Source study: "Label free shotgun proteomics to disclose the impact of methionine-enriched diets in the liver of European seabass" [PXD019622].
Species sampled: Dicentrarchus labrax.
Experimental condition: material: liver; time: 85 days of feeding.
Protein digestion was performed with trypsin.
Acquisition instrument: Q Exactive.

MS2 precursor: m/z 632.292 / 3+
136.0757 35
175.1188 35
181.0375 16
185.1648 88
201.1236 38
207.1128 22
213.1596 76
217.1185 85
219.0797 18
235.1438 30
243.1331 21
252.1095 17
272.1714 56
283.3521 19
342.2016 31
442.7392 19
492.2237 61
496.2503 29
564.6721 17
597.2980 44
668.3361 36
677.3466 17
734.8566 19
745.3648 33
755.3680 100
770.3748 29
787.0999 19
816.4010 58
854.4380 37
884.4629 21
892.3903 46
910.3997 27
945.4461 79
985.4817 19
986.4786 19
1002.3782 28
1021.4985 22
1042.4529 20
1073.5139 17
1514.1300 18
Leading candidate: HNPSNSSVSMVSATGTYR (90%)
Molecular formula: C77H123N25O29S | Theoretical neutral mass: 1893.8639 Da | Intensity explained: 31% | Bonds covered: 8 of 17 | Neutral mass: 1893.854 Da
Annotation: imm(Y) (136.0757), y1 (175.1188), b2 (252.1095), y4 (496.2503), y5 (597.2980), y6 (668.3361), y7 (755.3680), y8 (854.4380), b9-H2O (892.3903), b9 (910.3997), y9 (985.4817), y9 isotope (986.4786)